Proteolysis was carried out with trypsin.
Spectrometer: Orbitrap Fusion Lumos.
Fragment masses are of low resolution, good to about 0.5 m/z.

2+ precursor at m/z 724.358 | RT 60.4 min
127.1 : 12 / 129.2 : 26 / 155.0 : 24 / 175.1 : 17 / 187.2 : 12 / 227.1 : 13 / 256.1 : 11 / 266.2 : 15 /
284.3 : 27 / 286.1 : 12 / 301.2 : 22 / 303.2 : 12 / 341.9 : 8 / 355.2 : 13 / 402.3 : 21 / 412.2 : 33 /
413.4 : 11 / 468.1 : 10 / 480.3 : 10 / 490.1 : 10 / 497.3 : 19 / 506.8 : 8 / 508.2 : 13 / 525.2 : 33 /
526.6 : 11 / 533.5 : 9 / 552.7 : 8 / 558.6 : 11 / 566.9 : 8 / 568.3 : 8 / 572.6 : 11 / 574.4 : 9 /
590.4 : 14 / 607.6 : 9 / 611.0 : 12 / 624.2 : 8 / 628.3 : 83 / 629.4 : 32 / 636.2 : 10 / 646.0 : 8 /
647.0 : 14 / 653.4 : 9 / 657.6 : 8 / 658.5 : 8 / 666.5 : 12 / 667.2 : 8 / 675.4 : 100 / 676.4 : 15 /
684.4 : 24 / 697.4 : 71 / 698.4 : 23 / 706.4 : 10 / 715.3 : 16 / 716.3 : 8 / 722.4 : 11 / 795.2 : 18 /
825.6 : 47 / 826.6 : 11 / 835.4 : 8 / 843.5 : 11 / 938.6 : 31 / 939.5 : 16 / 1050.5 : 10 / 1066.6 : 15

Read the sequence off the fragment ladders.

Precursor record: m/z 724.358 | charge 2+ | neutral mass 1446.701 Da.

Reading from the C-terminal end, the y series starts at water plus a proton (19.018):
y1 175.1: +156.1 = R
y2 303.2: +128.1 = K/Q
y3 402.3: +99.1 = V
y5 628.3: +226.0 = maybe E + P, or L/I + L/I; order not shown
y ion 795.2: +166.9 = a gap, not read here
How far from the last y ion to MH+? 652.5 = a gap, not read here

b ions in order from the N-terminus, measured from a proton (1.007):
b2 155.0: +154.0 = maybe G + P; order not shown
b3 284.3: +129.3 = E
b4 412.2: +127.9 = K/Q
b5 525.2: +113.0 = L/I
b6 653.4: +128.2 = K/Q

Combined: {154.0}E(K/Q)L(K/Q){166.9}{226.0}V(K/Q)R. These steps give only the mass of each gap. Mass does not tell L from I, so L stands for either.

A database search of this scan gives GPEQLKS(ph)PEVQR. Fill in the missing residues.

- GP: calculated 154.074, observed 154.0
- S(ph): calculated 166.998, observed 166.9
- PE: calculated 226.095, observed 226.0
Calculated mass 1446.687 Da; observed 1446.701 Da.

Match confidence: 0.99
Annotated peaks: 175.1 y1+ +R, 303.2 y2+ +Q, 402.3 y3+ +V, 628.3 y5+ +PE, 795.2 y6+ +S(ph), 155.0 b2+ +GP, 284.3 b3+ +E, 412.2 b4+ +Q, 525.2 b5+ +L, 653.4 b6+ +K, 697.4 y6-H3PO4+, 825.6 y7-H3PO4+, 938.6 y8-H3PO4+, 1066.6 y9-H3PO4+, 266.2 b3-H2O+, 508.2 b5-NH3+, 722.4 b7-H3PO4+, 127.1 a2+, 256.1 a3+, 497.3 a5+, 675.4 precursor-H3PO4++, 715.3 precursor-H2O++, 413.4 b4+ 13C, 629.4 y5+ 13C, 698.4 y6-H3PO4+ 13C, 826.6 y7-H3PO4+ 13C, 939.5 y8-H3PO4+ 13C